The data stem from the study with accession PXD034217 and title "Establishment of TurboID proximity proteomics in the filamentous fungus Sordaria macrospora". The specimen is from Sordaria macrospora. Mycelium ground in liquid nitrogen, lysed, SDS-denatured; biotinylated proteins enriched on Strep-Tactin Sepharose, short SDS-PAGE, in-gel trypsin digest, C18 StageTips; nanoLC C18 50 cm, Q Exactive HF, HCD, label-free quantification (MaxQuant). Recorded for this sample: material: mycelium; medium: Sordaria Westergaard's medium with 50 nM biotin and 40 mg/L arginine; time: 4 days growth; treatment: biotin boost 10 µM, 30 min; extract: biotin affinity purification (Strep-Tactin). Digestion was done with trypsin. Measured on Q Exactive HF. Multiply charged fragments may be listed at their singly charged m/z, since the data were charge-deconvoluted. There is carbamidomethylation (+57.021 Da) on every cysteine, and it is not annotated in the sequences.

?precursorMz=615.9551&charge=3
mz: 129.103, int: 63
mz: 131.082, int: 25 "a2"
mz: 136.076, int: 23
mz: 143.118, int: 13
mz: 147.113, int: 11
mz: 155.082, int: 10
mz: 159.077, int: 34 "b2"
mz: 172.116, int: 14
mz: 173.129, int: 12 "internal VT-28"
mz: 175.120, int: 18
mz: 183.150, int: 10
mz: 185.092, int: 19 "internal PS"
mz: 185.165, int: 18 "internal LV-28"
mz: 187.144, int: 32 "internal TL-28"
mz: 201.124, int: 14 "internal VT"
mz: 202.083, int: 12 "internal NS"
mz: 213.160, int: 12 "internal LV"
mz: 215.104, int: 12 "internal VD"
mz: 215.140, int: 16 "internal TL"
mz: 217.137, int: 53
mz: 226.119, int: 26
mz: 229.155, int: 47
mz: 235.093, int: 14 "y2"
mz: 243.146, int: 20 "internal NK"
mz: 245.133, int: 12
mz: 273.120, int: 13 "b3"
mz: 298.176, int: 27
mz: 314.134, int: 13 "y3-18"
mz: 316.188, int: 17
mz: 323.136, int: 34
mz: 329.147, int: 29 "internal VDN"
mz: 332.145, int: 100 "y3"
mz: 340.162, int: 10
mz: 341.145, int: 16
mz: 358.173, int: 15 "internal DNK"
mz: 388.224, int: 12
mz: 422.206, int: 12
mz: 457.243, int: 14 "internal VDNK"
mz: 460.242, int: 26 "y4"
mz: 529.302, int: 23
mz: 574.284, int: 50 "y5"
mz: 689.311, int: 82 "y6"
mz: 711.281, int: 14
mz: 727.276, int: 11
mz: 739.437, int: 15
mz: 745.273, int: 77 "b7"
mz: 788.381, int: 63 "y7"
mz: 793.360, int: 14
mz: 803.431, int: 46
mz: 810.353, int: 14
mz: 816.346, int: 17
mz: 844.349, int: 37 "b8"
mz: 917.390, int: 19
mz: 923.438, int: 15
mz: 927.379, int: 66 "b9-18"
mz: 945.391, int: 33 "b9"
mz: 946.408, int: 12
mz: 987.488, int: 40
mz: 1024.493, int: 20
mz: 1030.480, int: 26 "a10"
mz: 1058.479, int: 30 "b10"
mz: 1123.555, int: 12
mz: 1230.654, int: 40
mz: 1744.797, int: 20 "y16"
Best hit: TGNSSFEVTLVDNKPSE + a sodium ion in place of a proton (+21.982 Da) (site open) [0.90]
From protein: APP protein (app, Q50JB7); Residues: 192-208; Neutral mass: 1844.843 Da